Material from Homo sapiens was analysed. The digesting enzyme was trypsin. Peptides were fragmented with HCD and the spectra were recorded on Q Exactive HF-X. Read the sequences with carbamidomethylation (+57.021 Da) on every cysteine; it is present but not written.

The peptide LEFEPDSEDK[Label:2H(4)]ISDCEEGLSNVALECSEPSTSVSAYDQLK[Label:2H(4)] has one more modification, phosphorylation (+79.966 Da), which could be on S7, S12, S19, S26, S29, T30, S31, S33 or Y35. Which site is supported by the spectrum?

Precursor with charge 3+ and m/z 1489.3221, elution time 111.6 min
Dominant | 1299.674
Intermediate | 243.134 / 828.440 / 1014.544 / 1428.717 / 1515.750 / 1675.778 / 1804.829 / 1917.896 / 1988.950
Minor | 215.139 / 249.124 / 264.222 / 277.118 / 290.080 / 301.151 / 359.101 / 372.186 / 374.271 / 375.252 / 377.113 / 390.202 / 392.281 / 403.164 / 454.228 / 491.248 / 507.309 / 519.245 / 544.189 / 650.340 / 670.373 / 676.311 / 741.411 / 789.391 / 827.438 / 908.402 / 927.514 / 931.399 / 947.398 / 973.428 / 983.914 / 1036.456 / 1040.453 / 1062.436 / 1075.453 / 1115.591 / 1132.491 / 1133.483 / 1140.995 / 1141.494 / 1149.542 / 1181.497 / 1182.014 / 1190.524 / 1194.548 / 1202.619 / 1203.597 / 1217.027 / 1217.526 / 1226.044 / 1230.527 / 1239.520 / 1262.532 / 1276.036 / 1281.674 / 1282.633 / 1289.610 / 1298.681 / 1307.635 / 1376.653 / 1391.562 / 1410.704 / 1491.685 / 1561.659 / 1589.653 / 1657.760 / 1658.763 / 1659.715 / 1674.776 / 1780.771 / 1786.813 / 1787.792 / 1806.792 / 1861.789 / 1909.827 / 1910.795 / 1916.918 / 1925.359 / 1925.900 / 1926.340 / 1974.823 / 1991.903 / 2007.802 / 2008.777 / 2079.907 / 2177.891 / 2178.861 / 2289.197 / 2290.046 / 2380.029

So it is S12: LEFEPDSEDK[Label:2H(4)]IS[Phospho]DCEEGLSNVALECSEPSTSVSAYDQLK[Label:2H(4)]. Modification at S12 explains b9 at 1062.436, b10 at 1194.548 and b11 at 1307.635; modification at S7 does not. Judged by b13 at 1589.653 and b18 at 2177.891, the fit is to S12 and not to S19. Localization to S12 is in line with y15 at 1675.778, y16 at 1804.829 and y18 at 1988.950; localization to S26 is not.

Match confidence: 99%
Annotated peaks: y2 (264.222); y3 (392.281); y4 (507.309); y5 (670.373); y6 (741.411); y7 (828.440); y8 (927.514); y9 (1014.544); y10 (1115.591); y11 (1202.619); y12 (1299.674); y12^2 (650.340); y13 (1428.717); y14 (1515.750); y15 (1675.778); y16 (1804.829); y17 (1917.896); y18 (1988.950); b2 (243.134); b3 (390.202); b4 (519.245); b8 (947.398); b9 (1062.436); b10 (1194.548); b11 (1307.635); b13 (1589.653); b18 (2177.891); b21^2 (1239.520); y3-H2O (374.271); y3-NH3 (375.252); y12-H2O (1281.674); y12-NH3 (1282.633); y13-H2O (1410.704); y15-H2O (1657.760); y15-NH3 (1658.763); y16-H2O (1786.813); y16-NH3 (1787.792); y35-H3PO4^2 (1925.359); b11-H2O (1289.610); b12-H3PO4 (1376.653); b13-H3PO4 (1491.685); b15-H3PO4 (1780.771); b17-H3PO4^2 (983.914); b18-H3PO4 (2079.907); b18-H3PO4^2 (1040.453); b20-H3PO4^2 (1140.995); b21-H3PO4 (2380.029); b21-H3PO4^2 (1190.524); b22-H3PO4^2 (1226.044); a2 (215.139); a4 (491.248); a13 (1561.659); internal-EF-CO (249.124); internal-EF (277.118); internal-CE (290.080); internal-SNV (301.151); internal-ECS-H2O (359.101); internal-GLSN (372.186); internal-ECS (377.113); internal-LEC (403.164); internal-PDSED (544.189); internal-PDSEDK[Label:2H(4)] (676.311); b20-H3PO4^2 M+1 (1141.494)